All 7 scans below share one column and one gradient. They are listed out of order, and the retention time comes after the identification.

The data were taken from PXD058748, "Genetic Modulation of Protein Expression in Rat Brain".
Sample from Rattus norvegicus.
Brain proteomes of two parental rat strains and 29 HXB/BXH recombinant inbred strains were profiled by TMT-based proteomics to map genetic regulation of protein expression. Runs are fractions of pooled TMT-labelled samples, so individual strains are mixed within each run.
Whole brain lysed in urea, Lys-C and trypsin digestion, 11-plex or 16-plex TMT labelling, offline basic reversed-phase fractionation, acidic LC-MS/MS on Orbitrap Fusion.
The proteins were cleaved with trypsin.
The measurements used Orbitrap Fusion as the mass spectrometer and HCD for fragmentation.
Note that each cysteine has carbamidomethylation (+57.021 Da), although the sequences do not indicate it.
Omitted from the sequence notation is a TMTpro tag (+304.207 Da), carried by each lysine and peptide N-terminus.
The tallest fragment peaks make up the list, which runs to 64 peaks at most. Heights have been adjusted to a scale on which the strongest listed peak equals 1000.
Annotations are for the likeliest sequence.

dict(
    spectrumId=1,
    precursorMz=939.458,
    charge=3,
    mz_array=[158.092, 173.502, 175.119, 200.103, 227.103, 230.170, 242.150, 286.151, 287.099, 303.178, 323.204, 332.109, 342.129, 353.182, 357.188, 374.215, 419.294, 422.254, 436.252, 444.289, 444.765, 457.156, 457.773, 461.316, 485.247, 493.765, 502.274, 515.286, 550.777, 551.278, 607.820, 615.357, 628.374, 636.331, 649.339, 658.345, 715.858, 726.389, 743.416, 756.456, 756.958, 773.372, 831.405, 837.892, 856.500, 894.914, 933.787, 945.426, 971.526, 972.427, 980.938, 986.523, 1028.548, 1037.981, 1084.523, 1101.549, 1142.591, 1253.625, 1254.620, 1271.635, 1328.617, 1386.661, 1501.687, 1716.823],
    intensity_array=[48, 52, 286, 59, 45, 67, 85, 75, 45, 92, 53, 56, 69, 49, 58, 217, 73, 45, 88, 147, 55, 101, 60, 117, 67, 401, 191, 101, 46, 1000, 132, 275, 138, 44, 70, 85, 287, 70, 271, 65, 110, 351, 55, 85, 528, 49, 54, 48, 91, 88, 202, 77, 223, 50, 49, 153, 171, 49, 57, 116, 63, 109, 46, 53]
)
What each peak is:
- y1, 175.119
- y2, 303.178
- y3, 374.215
- y4, 502.274
- y5, 615.357
- y6, 743.416
- y7, 856.500
- y8, 971.526
- y9, 1028.548
- y10, 1142.591
- y11, 1271.635
- y12, 1386.661
- y13, 1501.687
- b1, 461.316
- b3^2+, 323.204
- b5^2+, 436.252
- b6, 986.523
- b6^2+, 493.765
- b7, 1101.549
- b7^2+, 551.278
- b8^2+, 607.820
- b9^2+, 658.345
- b10^2+, 715.858
- b11^2+, 773.372
- b12^2+, 837.892
- b13^2+, 894.914
- b15^2+, 980.938
- y1-17, 158.092
- y2-17, 286.151
- y3-17, 357.188
- y4-17, 485.247
- y6-17, 726.389
- y11-18, 1253.625
- b3-17, 628.374
- b7-17, 1084.523
- b9-18^2+, 649.339
- b15-17^2+, 972.427
- precursor-17^3+, 933.787
- QA internal, 200.103
- PE internal, 227.103
- IQ internal, 242.150
- NGD internal, 287.099
- TDD internal, 332.109
- PED internal, 342.129
- PEDD internal, 457.156
- y11-18 iso1, 1254.620
Leading candidate: RPSPEDDLTDDENGDIQLQAQR - very strong
RT (min): 35.3

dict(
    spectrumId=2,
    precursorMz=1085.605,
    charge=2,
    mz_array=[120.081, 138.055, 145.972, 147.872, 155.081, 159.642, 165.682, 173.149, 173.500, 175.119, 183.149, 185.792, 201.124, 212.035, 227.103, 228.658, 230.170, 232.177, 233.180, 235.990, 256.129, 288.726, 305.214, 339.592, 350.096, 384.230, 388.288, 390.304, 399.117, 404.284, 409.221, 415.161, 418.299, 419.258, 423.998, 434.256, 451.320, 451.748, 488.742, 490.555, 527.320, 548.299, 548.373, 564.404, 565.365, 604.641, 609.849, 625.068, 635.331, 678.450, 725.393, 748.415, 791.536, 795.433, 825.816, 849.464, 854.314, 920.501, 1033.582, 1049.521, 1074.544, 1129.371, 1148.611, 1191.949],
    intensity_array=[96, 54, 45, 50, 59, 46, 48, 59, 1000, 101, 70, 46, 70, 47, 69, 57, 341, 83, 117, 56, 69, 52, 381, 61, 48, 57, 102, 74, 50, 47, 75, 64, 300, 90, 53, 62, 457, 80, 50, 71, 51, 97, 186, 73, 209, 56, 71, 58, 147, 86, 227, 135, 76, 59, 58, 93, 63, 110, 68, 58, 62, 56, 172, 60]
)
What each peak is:
- y1, 451.320
- y2, 565.365
- y3, 725.393
- b1, 419.258
- b2, 548.299
- b3, 635.331
- b4, 748.415
- b5, 849.464
- b6, 920.501
- b7, 1033.582
- b8, 1148.611
- cleaved tag, 305.214
Leading candidate: NESLTALDALICNK - very strong
RT (min): 90.1

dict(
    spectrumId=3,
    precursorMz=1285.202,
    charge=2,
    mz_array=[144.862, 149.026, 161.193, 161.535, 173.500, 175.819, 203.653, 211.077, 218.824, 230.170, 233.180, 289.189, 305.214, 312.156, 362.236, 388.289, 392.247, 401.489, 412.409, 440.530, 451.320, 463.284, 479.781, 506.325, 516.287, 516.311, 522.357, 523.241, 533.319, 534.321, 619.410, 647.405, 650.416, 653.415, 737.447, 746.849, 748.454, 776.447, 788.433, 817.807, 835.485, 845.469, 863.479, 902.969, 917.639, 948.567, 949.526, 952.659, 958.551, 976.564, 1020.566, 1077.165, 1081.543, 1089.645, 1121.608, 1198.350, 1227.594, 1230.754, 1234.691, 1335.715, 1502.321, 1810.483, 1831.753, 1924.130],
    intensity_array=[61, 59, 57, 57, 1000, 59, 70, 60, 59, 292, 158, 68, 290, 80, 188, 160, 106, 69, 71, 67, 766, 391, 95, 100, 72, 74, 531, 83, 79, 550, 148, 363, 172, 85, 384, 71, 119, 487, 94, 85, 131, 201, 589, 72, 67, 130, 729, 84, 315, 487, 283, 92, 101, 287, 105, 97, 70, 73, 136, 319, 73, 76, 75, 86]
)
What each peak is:
- y1, 451.320
- y2, 522.357
- y3, 650.416
- y4, 737.447
- y6, 949.526
- y7, 1020.566
- y8, 1121.608
- y9, 1234.691
- b1, 362.236
- b2, 463.284
- b3, 534.321
- b4, 647.405
- b5, 776.447
- b6, 863.479
- b7, 976.564
- b8, 1089.645
- b10, 1335.715
- b3-18, 516.311
- b6-18, 845.469
- b7-18, 958.551
- a3, 506.325
- a4, 619.410
- a5, 748.454
- a6, 835.485
- a7, 948.567
- cleaved tag, 305.214
Leading candidate: GTALESLIMDITAPDSQAK - very strong
RT (min): 97.2

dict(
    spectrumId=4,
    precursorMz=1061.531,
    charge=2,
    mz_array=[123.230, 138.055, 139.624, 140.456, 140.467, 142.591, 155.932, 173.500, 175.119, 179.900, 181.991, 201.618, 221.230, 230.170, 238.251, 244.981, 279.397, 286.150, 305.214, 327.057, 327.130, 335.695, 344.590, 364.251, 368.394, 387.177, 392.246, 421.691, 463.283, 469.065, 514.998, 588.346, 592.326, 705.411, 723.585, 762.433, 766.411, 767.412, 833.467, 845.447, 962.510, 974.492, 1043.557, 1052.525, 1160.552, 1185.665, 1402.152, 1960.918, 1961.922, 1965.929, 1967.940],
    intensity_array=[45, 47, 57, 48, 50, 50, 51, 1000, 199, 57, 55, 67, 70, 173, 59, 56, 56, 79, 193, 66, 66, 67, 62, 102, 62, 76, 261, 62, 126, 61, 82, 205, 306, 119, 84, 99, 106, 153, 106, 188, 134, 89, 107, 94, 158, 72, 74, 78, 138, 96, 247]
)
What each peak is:
- y1, 175.119
- y5, 588.346
- y7, 845.447
- y8, 974.492
- y10, 1160.552
- b1, 392.246
- b2, 463.283
- b3, 592.326
- b4, 705.411
- b5, 762.433
- b6, 833.467
- b7, 962.510
- y2-17, 286.150
- a1, 364.251
- precursor-18^2+, 1052.525
- cleaved tag, 305.214
Leading candidate: SAELGAEGEEQESVVQR - very strong
RT (min): 29.2

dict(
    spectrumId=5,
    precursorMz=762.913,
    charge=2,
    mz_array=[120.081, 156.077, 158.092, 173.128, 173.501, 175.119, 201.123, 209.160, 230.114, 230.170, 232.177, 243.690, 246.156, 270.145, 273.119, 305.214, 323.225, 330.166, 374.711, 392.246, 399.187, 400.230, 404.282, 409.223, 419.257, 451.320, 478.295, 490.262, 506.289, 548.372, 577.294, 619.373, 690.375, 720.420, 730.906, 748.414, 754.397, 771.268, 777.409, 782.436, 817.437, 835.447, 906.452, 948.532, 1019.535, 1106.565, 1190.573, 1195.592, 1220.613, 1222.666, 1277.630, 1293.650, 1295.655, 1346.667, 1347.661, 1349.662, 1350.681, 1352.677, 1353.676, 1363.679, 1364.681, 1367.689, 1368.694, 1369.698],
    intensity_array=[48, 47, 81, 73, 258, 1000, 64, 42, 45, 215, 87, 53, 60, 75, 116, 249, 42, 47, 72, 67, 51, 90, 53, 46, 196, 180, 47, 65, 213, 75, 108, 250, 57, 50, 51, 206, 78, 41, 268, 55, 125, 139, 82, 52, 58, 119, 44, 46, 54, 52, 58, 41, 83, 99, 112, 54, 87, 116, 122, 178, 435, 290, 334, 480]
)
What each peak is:
- y1, 175.119
- y4, 490.262
- y5, 577.294
- y6, 690.375
- y7, 777.409
- y8, 906.452
- y9, 1019.535
- y10, 1106.565
- b1, 419.257
- b2, 506.289
- b3, 619.373
- b4, 748.414
- b5, 835.447
- b6, 948.532
- y1-17, 158.092
- y2-17, 273.119
- b5-18, 817.437
- a2, 478.295
- a4, 720.420
- precursor-17^2+, 754.397
- SL-28 internal, 173.128
- SL internal, 201.123
- SLE internal, 330.166
- cleaved tag, 305.214
Leading candidate: NSLESISSIDR - very strong
RT (min): 41.4

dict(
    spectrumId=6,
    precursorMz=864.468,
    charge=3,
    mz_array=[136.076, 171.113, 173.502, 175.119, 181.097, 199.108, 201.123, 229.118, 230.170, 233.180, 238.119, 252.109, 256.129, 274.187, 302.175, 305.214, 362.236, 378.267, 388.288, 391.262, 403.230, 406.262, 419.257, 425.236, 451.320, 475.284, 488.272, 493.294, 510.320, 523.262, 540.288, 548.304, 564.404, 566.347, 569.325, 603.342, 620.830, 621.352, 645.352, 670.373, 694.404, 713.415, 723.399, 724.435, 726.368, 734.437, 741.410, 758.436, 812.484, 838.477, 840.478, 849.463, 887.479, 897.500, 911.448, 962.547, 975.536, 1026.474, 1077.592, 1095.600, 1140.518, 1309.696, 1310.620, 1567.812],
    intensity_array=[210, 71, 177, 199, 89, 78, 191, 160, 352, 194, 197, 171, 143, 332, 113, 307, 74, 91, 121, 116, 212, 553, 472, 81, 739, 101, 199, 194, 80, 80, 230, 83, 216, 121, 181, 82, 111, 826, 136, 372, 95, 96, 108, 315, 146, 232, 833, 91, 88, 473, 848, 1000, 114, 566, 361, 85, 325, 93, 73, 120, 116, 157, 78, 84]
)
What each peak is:
- y1, 451.320
- y2, 564.404
- y3, 724.435
- y4, 838.477
- y5, 975.536
- y5^2+, 488.272
- b1, 406.262
- b2, 569.325
- b3, 670.373
- b4, 741.410
- b5, 840.478
- b6, 897.500
- b8, 1095.600
- b4-18, 723.399
- b8-18, 1077.592
- a1, 378.267
- a4, 713.415
- a5, 812.484
- AV internal, 171.113
- PT-18 internal, 181.097
- PT internal, 199.108
- GPT-18 internal, 238.119
- HN internal, 252.109
- GPT internal, 256.129
- Y immonium, 136.076
- cleaved tag, 305.214
Leading candidate: TYTAVGPTYSTAVHNCLK - very strong
Looks chimeric with: TSQIDISSGSGLNDGQWHEVR [z=3] - y1 175.119, y2 274.187, y3 403.230, b2 493.294, y4 540.288, b3 621.352, y5 726.368, b4 734.437, b5 849.463, y7 911.448, b6 962.547, y8 1026.474, y9 1140.518, y11 1310.620
RT (min): 45.2

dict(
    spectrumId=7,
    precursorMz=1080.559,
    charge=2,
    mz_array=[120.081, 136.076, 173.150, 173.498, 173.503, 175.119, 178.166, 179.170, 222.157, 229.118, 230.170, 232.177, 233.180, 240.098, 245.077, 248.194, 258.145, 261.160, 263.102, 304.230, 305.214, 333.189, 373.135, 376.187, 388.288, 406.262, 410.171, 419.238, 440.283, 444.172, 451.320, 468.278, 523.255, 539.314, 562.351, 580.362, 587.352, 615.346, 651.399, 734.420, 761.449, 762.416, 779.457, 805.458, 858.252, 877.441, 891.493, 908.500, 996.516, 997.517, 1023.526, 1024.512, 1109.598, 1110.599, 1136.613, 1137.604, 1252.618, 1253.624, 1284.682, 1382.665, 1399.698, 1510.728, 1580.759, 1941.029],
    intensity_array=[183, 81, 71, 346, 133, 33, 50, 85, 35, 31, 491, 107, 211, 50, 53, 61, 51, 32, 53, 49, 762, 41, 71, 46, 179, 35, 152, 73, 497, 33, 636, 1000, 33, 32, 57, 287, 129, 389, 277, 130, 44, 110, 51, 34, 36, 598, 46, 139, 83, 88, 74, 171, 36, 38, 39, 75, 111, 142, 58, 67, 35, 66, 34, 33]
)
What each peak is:
- y1, 451.320
- y2, 580.362
- y3, 651.399
- y4, 779.457
- y5, 908.500
- y6, 1023.526
- y7, 1136.613
- b1, 468.278
- b2, 615.346
- b3, 762.416
- b4, 877.441
- b5, 1024.512
- b6, 1137.604
- b7, 1252.618
- b10, 1580.759
- y2-18, 562.351
- y4-18, 761.449
- a1, 440.283
- a2, 587.352
- a3, 734.420
- a5, 996.516
- a6, 1109.598
- LD internal, 229.118
- DE internal, 245.077
- FL internal, 261.160
- FD internal, 263.102
- DEQ internal, 373.135
- DFL internal, 376.187
- FFD internal, 410.171
- DEQA internal, 444.172
- FDFL internal, 523.255
- F immonium, 120.081
- Y immonium, 136.076
- cleaved tag, 305.214
- a5 iso1, 997.517
- a6 iso1, 1110.599
- b7 iso1, 1253.624
Leading candidate: YFFDFLDEQAEK - very strong
RT (min): 93.6